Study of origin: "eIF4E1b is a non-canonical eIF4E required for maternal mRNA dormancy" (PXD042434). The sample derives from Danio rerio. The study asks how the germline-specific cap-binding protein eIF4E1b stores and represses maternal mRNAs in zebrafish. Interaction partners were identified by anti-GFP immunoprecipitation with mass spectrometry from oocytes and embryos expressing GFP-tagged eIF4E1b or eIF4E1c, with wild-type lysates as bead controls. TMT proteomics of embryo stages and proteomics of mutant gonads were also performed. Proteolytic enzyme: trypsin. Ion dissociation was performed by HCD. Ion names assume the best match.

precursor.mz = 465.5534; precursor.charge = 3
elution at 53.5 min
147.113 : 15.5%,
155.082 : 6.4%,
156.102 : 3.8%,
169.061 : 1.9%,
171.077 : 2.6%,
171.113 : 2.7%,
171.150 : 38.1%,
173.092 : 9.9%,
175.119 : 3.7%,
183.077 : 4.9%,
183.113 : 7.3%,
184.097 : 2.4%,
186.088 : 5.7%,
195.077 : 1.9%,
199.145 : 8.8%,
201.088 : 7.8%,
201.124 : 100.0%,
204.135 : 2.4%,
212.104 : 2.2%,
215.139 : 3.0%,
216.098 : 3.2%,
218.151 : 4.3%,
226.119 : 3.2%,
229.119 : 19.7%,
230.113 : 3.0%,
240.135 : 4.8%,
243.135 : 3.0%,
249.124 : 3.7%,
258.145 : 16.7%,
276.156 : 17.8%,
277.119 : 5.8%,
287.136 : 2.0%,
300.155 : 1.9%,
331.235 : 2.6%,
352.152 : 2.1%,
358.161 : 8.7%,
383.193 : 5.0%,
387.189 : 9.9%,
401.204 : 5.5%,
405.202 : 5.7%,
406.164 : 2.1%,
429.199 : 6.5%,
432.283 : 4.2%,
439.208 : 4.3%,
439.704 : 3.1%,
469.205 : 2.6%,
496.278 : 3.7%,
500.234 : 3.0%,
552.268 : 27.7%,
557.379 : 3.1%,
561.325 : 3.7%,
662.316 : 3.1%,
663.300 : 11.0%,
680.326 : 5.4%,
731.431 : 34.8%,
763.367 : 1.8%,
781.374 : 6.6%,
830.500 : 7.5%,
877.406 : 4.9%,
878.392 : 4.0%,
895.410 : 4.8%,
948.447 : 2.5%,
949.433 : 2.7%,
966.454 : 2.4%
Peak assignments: 147.113 -> y1 | 173.092 -> EA-CO internal | 183.077 -> EA-H2O internal | 186.088 -> AN internal | 201.088 -> EA internal | 201.124 -> a2 | 212.104 -> TQ-H2O internal | 215.139 -> LE-CO internal | 216.098 -> NT internal | 229.119 -> b2 | 230.113 -> TQ internal | 243.135 -> LE internal | 249.124 -> FE-CO internal | 258.145 -> y2-H2O | 276.156 -> y2 | 277.119 -> FE internal | 287.136 -> ANT internal | 358.161 -> b3 | 387.189 -> y3-H2O | 401.204 -> a4 | 405.202 -> y3 | 406.164 -> FEE internal | 429.199 -> b4 | 439.208 -> y7-H2O^2 | 439.704 -> y7-NH3^2 | 500.234 -> b5 | 552.268 -> y4 | 662.316 -> y5-H2O | 663.300 -> y5-NH3 | 680.326 -> y5 | 763.367 -> y6-H2O | 781.374 -> y6 | 877.406 -> y7-H2O | 878.392 -> y7-NH3 | 895.410 -> y7 | 948.447 -> y8-H2O | 949.433 -> y8-NH3 | 966.454 -> y8
Top candidate: DLEAANTQFEEK - high
PTMs: none
Calculated mass: 1393.6361 Da
Mass error: +1.6 ppm
Matched intensity: 68%
Protein match: Myosin-11a isoform X1 (myh11a, A0A8M9QFE6)
Protein positions: 1407-1418
Organism: Danio rerio
Neutral mass: 1393.638 Da
Residues whose order the peaks leave open: D1-L2
Probable second peptide in the scan: VVGLETIAK, 2+, precursor 465.29. Ions: 199.145 -> b2 | 218.151 -> y2 | 331.235 -> y3 | 432.283 -> y4 | 561.325 -> y5 | 731.431 -> y7 | 830.500 -> y8